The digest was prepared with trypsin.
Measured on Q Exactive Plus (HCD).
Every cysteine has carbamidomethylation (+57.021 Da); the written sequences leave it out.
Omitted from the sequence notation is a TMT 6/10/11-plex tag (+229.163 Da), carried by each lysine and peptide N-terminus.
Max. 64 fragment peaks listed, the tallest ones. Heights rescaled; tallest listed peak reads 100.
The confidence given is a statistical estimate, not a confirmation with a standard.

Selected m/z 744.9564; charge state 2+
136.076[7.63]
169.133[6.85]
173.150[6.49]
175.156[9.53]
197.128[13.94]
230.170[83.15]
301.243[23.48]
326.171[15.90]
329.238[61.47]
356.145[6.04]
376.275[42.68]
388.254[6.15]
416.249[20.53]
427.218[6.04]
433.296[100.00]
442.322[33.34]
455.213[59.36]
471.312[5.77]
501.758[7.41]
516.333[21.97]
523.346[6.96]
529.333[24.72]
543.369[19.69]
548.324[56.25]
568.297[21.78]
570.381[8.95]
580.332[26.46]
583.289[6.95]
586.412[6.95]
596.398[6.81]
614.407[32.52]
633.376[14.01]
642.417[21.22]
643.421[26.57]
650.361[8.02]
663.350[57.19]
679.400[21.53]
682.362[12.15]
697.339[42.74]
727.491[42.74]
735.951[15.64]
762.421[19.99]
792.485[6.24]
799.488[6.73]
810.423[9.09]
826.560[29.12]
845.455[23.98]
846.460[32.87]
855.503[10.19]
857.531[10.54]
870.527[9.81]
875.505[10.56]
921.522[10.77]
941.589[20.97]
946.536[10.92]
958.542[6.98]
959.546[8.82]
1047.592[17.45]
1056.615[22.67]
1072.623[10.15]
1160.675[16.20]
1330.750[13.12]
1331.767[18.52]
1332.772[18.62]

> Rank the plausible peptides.
VLTALVN(deam)DGK, probability 99%

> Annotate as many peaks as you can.
230.170 tag ion | 301.243 a1 | 329.238 b1 | 376.275 y1 | 433.296 y2 | 442.322 b2 | 543.369 b3 | 548.324 y3 | 586.412 a4 | 596.398 b4-H2O | 614.407 b4 | 663.350 y4 | 727.491 b5 | 735.951 prec-H2O²⁺ | 762.421 y5 | 826.560 b6 | 875.505 y6 | 941.589 b7 | 946.536 y7 | 1047.592 y8 | 1056.615 b8 | 1160.675 y9